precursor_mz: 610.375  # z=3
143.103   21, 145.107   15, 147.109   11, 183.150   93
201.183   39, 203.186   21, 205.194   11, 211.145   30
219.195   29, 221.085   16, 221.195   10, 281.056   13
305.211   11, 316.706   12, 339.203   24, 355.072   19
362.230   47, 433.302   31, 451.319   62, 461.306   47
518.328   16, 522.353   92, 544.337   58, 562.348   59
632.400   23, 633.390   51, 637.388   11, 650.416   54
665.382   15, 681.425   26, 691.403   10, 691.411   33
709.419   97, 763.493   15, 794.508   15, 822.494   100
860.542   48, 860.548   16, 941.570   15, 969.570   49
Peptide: [iTRAQ8plex]-GVTFLFPIQAK[iTRAQ8plex]
Posterior probability: 0.99
Next best: none found
Modified residues: an iTRAQ 8-plex tag on the N-terminus and an iTRAQ 8-plex tag on K11
Molecular formula: C74[13C]14H141N19[15N]2O20
Calculated monoisotopic mass: 1828.1072 Da
Share of listed intensity explained: 77%
Bond coverage: 10 of 10
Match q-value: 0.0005
Fragment annotation:
ion	m/z
int PI-CO	183.15
int PI	211.15
intact tag	305.21
int PIQ	339.20
b1	362.23
a2	433.30
y1	451.32
b2	461.31
y2	522.35
b3-H2O	544.34
b3	562.35
y3-H2O	632.40
y3-NH3	633.39
y3	650.42
a4	681.43
b4-H2O	691.41
b4	709.42
y4	763.49
a5	794.51
b5	822.49
y5	860.55
a6	941.57
b6	969.57

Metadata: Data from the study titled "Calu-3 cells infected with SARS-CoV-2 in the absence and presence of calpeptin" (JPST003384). Species sampled: Homo sapiens. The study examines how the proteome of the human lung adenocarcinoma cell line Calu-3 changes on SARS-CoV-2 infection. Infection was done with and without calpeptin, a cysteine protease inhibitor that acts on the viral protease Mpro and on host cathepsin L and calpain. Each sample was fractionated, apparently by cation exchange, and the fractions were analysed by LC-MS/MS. Recorded for this sample: strain: Calu-3; material: cells. For digestion, trypsin was used. For these measurements the instrument was TripleTOF 5600.